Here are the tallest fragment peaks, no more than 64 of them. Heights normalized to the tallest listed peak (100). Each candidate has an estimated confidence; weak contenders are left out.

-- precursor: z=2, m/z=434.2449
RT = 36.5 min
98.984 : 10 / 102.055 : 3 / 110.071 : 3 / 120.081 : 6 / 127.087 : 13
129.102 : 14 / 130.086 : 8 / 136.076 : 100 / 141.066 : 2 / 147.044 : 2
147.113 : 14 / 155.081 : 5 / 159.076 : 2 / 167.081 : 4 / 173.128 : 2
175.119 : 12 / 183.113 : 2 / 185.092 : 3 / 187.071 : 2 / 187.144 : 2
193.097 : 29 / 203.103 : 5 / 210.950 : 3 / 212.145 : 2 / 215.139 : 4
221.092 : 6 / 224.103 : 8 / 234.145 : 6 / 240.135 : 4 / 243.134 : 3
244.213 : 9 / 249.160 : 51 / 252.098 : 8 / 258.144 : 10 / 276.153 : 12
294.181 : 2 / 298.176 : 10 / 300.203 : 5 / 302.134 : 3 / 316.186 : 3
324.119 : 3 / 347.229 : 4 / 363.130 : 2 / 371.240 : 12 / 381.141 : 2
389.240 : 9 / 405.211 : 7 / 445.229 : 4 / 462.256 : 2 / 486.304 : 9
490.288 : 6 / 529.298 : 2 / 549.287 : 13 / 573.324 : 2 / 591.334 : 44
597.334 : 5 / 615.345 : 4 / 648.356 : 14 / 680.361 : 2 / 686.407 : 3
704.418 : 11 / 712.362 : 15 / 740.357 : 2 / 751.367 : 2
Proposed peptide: YITTIEK (0.99)
Modifications: none | Calculated monoisotopic mass: 866.4749 Da | Mass error: +0.4 ppm | From protein: Rap-GAP domain-containing protein (EHI_138990, B1N3Q0) | Location: 1088-1094 | Residues the ladder does not order: none
Peak identities:
147.113  y1 +K
276.153  y2 +E
389.240  y3 +I
490.288  y4 +T
591.334  y5 +T
704.418  y6 +I
129.102  y1-H2O
130.086  y1-NH3
258.144  y2-H2O
573.324  y5-H2O
686.407  y6-H2O
249.160  a2
185.092  internal TT-H2O
187.144  internal IT-CO
203.103  internal TT
215.139  internal IT
243.134  internal IE
298.176  internal ITT-H2O
316.186  internal ITT
445.229  internal TTIE
102.055  immonium E
136.076  immonium Y

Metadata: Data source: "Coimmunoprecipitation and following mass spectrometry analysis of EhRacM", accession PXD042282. The material is from Entamoeba histolytica HM-1:IMSS. Sample conditions: strain: HM-1:IMSS; material: trophozoites; genotype: empty vector (pEhEx-HA mock); treatment: DSP crosslinking; medium: BIS medium; extract: anti-HA co-immunoprecipitation eluate. Digested with trypsin. The instrument was Orbitrap Fusion Lumos.